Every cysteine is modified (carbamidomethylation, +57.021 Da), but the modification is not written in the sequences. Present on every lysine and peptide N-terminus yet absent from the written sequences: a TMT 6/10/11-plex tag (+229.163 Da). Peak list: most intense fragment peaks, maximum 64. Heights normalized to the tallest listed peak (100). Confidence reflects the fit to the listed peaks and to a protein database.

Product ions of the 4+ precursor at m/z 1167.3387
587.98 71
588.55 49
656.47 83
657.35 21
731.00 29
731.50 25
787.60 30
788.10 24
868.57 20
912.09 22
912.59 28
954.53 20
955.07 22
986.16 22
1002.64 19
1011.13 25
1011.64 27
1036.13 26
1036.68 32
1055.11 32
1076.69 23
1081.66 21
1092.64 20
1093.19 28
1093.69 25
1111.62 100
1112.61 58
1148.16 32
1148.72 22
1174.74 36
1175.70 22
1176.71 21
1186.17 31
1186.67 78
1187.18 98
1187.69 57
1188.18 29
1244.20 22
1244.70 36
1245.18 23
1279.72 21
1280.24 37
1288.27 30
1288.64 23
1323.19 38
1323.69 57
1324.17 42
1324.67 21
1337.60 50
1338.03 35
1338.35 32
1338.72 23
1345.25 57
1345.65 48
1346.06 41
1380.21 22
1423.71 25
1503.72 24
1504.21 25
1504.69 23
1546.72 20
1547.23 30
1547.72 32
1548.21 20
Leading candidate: YRLPSNVDQSALSCSLSADGMLTFSGPKIPSGVDAGHSER via the M+1 peak - 35%; or YR(cit)LPSNVDQSALSCSLSADGMLTFSGPKIPSGVDAGHSER - 25%; or YRLPSN(deam)VDQSALSCSLSADGMLTFSGPKIPSGVDAGHSER - 15%; or YRLPSNVDQ(deam)SALSCSLSADGMLTFSGPKIPSGVDAGHSER - 10%
Peak annotations under the best match:
* 656.47 = y6
* 1111.62 = y11
* 868.57 = y15++
* 912.09 = y16++ +S
* 1036.13 = y18++ +TF
* 1092.64 = y19++ +L
* 1186.67 = y21++ +GM
* 1244.20 = y22++ +D
* 1279.72 = y23++ +A
* 1323.19 = y24++ +S
* 1423.71 = y26++ +SL
* 1503.72 = y27++ +C
* 1547.23 = y28++ +S
* 1174.74 = b8
* 587.98 = b8++
* 731.00 = b11++ +QSA
* 787.60 = b12++ +L
* 954.53 = b15++ +SCS
* 1011.13 = b16++ +L
* 1337.60 = b34+++
* 657.35 = y6 isotope
* 1112.61 = y11 isotope
* 1175.70 = b8 isotope

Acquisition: Species listed for the study: Homo sapiens and Bos taurus. Experimental condition: material: eye lens; extract: tryptic peptides, high-pH reversed-phase fraction; fraction: 4. enzyme=trypsin. Spectra were acquired by CID fragmentation; the instrument was Orbitrap Fusion Lumos. Fragment masses are of low resolution, good to about 0.5 m/z.